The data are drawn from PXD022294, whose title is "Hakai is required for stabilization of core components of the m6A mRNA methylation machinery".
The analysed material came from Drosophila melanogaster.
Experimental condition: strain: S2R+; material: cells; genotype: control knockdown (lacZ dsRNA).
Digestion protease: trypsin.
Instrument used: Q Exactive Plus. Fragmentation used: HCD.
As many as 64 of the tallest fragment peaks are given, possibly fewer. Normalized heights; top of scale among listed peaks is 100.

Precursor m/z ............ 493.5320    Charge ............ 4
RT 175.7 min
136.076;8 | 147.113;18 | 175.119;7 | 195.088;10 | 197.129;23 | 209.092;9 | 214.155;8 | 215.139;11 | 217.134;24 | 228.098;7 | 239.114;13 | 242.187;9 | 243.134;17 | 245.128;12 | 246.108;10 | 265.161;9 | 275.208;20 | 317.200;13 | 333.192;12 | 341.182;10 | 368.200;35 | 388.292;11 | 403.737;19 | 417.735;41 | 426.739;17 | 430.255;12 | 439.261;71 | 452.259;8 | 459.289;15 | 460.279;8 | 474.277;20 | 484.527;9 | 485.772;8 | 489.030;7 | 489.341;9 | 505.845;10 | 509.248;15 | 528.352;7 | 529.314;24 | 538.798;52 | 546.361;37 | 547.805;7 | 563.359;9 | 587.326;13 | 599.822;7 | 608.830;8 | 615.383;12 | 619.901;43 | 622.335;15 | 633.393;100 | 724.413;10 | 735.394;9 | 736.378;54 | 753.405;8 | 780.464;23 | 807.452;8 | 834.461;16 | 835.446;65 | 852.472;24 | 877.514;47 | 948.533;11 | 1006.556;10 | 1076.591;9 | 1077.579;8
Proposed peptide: QLFHLNVIEPFSGTLKK (firm)
Matched intensity: 78%; Bond coverage: 11 of 16; Taxon: Drosophila melanogaster; Precursor neutral mass: 1970.099 Da; Residues the ladder does not order: Q1-N6
Labelled peaks:
y(1) +K	147.11
y(2) +K	275.21
y(3) +L	388.29
y(4) +T	489.34
y(5) +G	546.36
y(6) +S	633.39
y(6)++	317.20
y(7) +F	780.46
y(8) +P	877.51
y(8)++	439.26
y(9) +E	1006.56
b(6)	753.41
b(7) +V	852.47
b(7)++	426.74
b(9)++ +IE	547.81
y(5)-H2O	528.35
y(6)-H2O	615.38
y(8)-H2O++	430.26
b(4)-NH3	509.25
b(5)-NH3	622.34
b(6)-H2O	735.39
b(6)-NH3	736.38
b(6)-H2O++	368.20
b(7)-H2O	834.46
b(7)-NH3	835.45
b(7)-H2O++	417.74
b(8)-NH3	948.53
b(8)-H2O++	474.28
b(9)-H2O	1076.59
b(9)-NH3	1077.58
b(9)-H2O++	538.80
b(10)-H2O++	587.33
a(2)	214.16
parent-H2O++++	489.03
int TL-H2O	197.13
int TL	215.14
int PF-CO	217.13
int SGT-H2O	228.10
int LK	242.19
int IE	243.13
int PF	245.13
int SGT	246.11